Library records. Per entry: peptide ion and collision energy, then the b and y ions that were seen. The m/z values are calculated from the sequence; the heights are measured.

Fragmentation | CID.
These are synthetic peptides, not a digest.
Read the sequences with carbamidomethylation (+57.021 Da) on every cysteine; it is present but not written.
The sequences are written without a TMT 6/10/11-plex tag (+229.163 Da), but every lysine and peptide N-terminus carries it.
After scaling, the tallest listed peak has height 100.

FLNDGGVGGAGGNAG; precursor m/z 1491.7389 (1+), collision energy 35
-----
(719.393,100) "b4+"
(932.504,42) "b7+"
(1345.670,39) "b13+"
(1416.707,33) "b14+"
(1117.584,31) "b10+"
(833.435,30) "b6+"
(1046.547,24) "b9+"
(989.525,21) "b8+"
(1174.605,16) "b11+"
(604.366,12) "b3+"
(776.414,12) "b5+"
(1231.627,12) "b12+"
(490.323,5) "b2+"
(1115.508,3) "y14+"
(773.354,2) "y11+"
(1002.424,2) "y13+"
(560.242,1) "y8+"
-----

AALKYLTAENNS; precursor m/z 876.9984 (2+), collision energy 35
-----
(824.477,100) "b11++"
(710.434,61) "b9++"
(610.394,27) "b7++"
(767.456,27) "b10++"
(559.871,24) "b6++"
(645.913,22) "b8++"
(1118.734,17) "b6+"
(842.586,14) "b4+"
(1219.781,10) "b7+"
(1005.650,8) "b5+"
(372.244,7) "b2+"
(1290.819,7) "b8+"
(301.207,5) "b1+"
(485.328,5) "b3+"
(635.263,5) "y6+"
(1268.668,5) "y9+"
(1419.861,5) "b9+"
(1452.790,5) "y11+"
(748.347,3) "y7+"
(911.411,3) "y8+"
(1381.752,3) "y10+"
(726.898,2) "y11++"
-----

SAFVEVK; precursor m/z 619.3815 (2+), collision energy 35
-----
(763.419,100) "b5+"
(475.344,80) "y2+"
(535.308,73) "b3+"
(604.387,69) "y3+"
(850.524,65) "y5+"
(376.276,63) "y1+"
(703.455,54) "y4+"
(862.487,38) "b6+"
(388.239,36) "b2+"
(634.376,34) "b4+"
(921.561,32) "y6+"
(317.202,29) "b1+"
-----